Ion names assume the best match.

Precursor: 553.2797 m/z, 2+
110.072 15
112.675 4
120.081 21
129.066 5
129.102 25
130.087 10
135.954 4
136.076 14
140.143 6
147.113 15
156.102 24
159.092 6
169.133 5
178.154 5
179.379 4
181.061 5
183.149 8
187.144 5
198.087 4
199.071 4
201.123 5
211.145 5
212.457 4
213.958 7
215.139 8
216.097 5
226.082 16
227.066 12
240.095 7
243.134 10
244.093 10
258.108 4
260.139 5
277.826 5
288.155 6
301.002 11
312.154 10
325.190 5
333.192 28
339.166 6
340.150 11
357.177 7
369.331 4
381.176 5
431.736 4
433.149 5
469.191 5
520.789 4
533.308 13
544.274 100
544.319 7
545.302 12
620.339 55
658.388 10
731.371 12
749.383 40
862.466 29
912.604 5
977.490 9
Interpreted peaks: y_1 +K = 147.113 | y_2 +W = 333.192 | y_3 +K[Lactyl] = 533.308 | y_4 +S = 620.339 | y_5 +E = 749.383 | y_6 +L = 862.466 | y_6^2 = 431.736 | y_7 +D = 977.490 | b_2 +QD = 244.093 | b_3 +L = 357.177 | y_1-H2O = 129.102 | y_1-NH3 = 130.087 | y_5-H2O = 731.371 | b_2-H2O = 226.082 | b_2-NH3 = 227.066 | b_3-H2O = 339.166 | b_3-NH3 = 340.150 | b_4-NH3 = 469.191 | a_2 = 216.097 | p-H2O^2 = 544.274 | internal LE-CO = 215.139 | internal LE = 243.134 | internal SK[Lactyl] = 288.155 | immonium W = 159.092
Candidate: QDLESK[Lactyl]WK, probability 0.90
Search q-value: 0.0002
Protein match: Calcium-transporting ATPase (LOC113212421, A0A6J1T0Z0)
Location: 473-480
Order taken from the database: none

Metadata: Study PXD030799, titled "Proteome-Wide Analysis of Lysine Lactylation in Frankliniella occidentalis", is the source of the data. Source organism: Frankliniella sp. BIOUG14947-G11. Sample conditions: material: whole insect; extract: anti-lactyllysine immunoaffinity enrichment. The proteins were cleaved with trypsin. Fragment spectra were generated by HCD and measured on Q Exactive HF.